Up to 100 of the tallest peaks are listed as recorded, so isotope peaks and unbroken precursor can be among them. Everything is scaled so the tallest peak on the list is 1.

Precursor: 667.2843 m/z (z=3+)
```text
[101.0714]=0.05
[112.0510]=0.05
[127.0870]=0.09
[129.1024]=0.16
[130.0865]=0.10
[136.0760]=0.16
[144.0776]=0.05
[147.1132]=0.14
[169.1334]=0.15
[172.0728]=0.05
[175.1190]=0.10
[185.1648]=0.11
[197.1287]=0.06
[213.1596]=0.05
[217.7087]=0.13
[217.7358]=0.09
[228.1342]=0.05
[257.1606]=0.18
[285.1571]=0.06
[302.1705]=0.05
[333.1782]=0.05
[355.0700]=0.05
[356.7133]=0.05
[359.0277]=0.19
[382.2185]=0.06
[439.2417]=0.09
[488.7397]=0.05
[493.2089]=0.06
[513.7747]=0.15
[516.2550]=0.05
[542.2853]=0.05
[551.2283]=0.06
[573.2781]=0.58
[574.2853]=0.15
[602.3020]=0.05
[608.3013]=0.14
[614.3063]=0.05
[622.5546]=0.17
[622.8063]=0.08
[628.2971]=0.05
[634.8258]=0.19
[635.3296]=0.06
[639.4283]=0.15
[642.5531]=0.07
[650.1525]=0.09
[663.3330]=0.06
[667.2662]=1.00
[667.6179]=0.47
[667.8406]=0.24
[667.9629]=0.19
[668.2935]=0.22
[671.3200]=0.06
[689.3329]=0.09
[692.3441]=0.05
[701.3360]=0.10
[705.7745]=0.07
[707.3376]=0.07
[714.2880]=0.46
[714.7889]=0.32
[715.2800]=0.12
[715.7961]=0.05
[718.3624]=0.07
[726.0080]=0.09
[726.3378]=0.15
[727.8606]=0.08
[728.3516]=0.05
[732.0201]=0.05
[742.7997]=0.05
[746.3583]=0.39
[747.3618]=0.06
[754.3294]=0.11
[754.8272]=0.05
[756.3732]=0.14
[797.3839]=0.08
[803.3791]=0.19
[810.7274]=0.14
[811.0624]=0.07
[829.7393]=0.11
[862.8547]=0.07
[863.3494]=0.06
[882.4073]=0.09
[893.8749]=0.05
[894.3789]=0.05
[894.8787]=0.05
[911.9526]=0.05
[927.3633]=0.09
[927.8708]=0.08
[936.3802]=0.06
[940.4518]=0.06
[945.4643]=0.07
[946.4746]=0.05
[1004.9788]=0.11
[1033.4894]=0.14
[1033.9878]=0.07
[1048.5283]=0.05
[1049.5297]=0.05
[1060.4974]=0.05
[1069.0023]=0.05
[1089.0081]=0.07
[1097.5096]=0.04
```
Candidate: RPFD[Carbamidomethyl]PNDRC[Carbamidomethyl]YEC[Carbamidomethyl]GEK [40%]; or [Carbamidomethyl]-RPFDPNDRC[Carbamidomethyl]YEC[Carbamidomethyl]GEK [30%]
Too few site-determining ions to place the modification firmly.
Measured neutral mass: 1998.831 Da
Fragment ions (best match):
ion	m/z
y1 +K	147.1132
y3 +GE	333.1782
y4 +C[Carbamidomethyl]	493.2089
y8++	551.2283
y11++ +PND	714.2880
b4	573.2781
b11++	754.3294
b13++ +C[Carbamidomethyl]G	862.8547
b14++ +E	927.3633
y1-H2O	129.1024
y1-NH3	130.0865
y11-NH3++	705.7745
imm. Y	136.0760
b4 M+1	574.2853
y11++ M+1	714.7889
b11++ M+1	754.8272
b13++ M+1	863.3494
b14++ M+1	927.8708

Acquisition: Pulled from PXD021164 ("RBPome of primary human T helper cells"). The sample material stems from Homo sapiens. Digestion was done with trypsin. Setup: Q Exactive HF, HCD.